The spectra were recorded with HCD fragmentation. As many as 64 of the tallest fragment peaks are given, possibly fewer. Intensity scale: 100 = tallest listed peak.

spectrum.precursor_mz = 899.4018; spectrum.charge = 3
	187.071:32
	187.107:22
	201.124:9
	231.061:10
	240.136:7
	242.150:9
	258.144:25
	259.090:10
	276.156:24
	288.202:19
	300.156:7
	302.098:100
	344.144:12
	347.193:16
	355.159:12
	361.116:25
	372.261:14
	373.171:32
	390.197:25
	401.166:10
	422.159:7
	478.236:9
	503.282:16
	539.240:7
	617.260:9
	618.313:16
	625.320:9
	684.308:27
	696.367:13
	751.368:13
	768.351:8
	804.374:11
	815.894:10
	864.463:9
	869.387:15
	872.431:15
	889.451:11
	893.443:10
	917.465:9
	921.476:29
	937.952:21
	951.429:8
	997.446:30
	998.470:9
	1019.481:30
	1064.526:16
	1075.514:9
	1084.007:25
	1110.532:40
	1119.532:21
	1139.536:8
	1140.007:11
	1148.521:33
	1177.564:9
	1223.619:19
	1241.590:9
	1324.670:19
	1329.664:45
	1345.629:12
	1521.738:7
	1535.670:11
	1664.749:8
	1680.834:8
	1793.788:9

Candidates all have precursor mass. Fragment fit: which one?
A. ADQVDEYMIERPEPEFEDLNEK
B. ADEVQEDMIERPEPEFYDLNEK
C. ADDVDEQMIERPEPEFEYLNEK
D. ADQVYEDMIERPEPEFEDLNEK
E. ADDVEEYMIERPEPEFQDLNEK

Answer: E
Compare the matched b and y ions: 5 for A, 5 for B, 8 for C, 5 for D and 17 for E.

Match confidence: 0.99
Fragment matches:
b2	187.07
DD internal	231.06
y2-H2O	258.14
EE internal	259.09
y2	276.16
b3	302.10
DVE internal	344.14
y3-NH3	373.17
y3	390.20
b4	401.17
EEY internal	422.16
y4	503.28
PEFQD internal	617.26
y5	618.31
y12++	751.37
y13++	815.89
y14++	872.43
y7	893.44
y15++	937.95
y16++	1019.48
y17++	1084.01
y9	1119.53
y18-H2O++	1139.54
y18-NH3++	1140.01
y18++	1148.52
y11	1345.63